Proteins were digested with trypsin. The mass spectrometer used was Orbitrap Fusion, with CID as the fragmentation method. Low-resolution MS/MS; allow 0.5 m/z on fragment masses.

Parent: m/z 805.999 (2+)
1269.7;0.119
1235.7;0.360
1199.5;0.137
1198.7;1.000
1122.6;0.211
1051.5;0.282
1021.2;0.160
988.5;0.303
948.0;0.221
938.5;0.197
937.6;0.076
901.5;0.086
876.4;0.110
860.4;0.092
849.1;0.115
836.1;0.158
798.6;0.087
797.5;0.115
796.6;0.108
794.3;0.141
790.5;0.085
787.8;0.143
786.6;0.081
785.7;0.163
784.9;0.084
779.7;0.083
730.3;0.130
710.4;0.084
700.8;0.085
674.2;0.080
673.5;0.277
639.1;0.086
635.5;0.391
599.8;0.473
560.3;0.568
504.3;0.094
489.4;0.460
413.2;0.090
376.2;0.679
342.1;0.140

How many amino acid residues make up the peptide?
The peptide has 13 residues.

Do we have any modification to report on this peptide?
Yes. To be listed: a TMT 6/10/11-plex tag on K13.

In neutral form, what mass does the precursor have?
Computed: 1609.983 Da. Method: (m/z − 1.00728) × 2.

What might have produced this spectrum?
- LEVAPISDIIAIK[+229.1629] - confident

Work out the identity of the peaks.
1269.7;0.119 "y10"
1235.7;0.360 "b12"
1199.5;0.137 "n/a"
1198.7;1.000 "y9"
1122.6;0.211 "b11"
1051.5;0.282 "b10"
1021.2;0.160 "n/a"
988.5;0.303 "y7"
948.0;0.221 "n/a"
938.5;0.197 "b9"
937.6;0.076 "n/a"
901.5;0.086 "y6"
876.4;0.110 "n/a"
860.4;0.092 "n/a"
849.1;0.115 "n/a"
836.1;0.158 "n/a"
798.6;0.087 "n/a"
797.5;0.115 "n/a"
796.6;0.108 "n/a"
794.3;0.141 "n/a"
790.5;0.085 "n/a"
787.8;0.143 "n/a"
786.6;0.081 "n/a"
785.7;0.163 "n/a"
784.9;0.084 "n/a"
779.7;0.083 "n/a"
730.3;0.130 "n/a"
710.4;0.084 "b7"
700.8;0.085 "n/a"
674.2;0.080 "n/a"
673.5;0.277 "y4"
639.1;0.086 "n/a"
635.5;0.391 "y10++"
599.8;0.473 "y9++"
560.3;0.568 "y3"
504.3;0.094 "n/a"
489.4;0.460 "y2"
413.2;0.090 "b4"
376.2;0.679 "y1"
342.1;0.140 "b3"

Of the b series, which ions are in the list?
b3, b4, b7, b9, b10, b11 and b12.

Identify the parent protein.
Electron transfer flavoprotein subunit alpha, mitochondrial (ETFA, P13804), residues 127 to 139.